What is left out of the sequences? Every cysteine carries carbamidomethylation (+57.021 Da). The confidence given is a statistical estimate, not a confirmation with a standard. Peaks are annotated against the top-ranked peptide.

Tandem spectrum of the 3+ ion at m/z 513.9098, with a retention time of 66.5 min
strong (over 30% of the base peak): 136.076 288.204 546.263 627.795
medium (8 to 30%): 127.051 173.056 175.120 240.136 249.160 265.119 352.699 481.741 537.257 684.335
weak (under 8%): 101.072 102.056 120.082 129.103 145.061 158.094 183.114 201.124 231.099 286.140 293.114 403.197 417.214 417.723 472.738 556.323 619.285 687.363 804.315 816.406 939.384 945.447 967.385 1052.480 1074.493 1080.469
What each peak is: 175.12 -> y_1 +R | 288.20 -> y_2 +L | 352.70 -> y_5^2+ +MRE | 481.74 -> y_7^2+ +EE | 546.26 -> y_8^2+ +E | 627.80 -> y_9^2+ +Y | 684.34 -> y_10^2+ +L | 173.06 -> b_2 +GD | 286.14 -> b_3 +L | 158.09 -> y_1-17 | 556.32 -> y_4-17 | 687.36 -> y_5-17 | 816.41 -> y_6-17 | 945.45 -> y_7-17 | 472.74 -> y_7-18^2+ | 1074.49 -> y_8-17 | 537.26 -> y_8-18^2+ | 619.29 -> y_9-17^2+ | 145.06 -> a_2 | 265.12 -> internal YE-28 | 293.11 -> internal YE | 102.06 -> immonium E | 136.08 -> immonium Y
Best match: GDLYEEEMRELR [99%]
Modified residues: none | Elemental formula: C64H102N18O24S | Theoretical neutral mass: 1538.7035 Da | Explained intensity: 79% | Cleavages seen: 7 of 11 | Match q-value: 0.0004 | Protein: Vimentin (VIM, P08670) | Peptide ends: one end was not made by the enzyme | Residues whose order the peaks leave open: G1-D2, M8-E10

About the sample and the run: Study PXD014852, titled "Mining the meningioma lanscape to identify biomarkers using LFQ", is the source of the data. This one is from Homo sapiens. Sample conditions: material: brain tumor tissue; clinical group: meningioma. The peptides come from proteins digested with trypsin. The mass spectrometer used was Q Exactive, with HCD as the fragmentation method.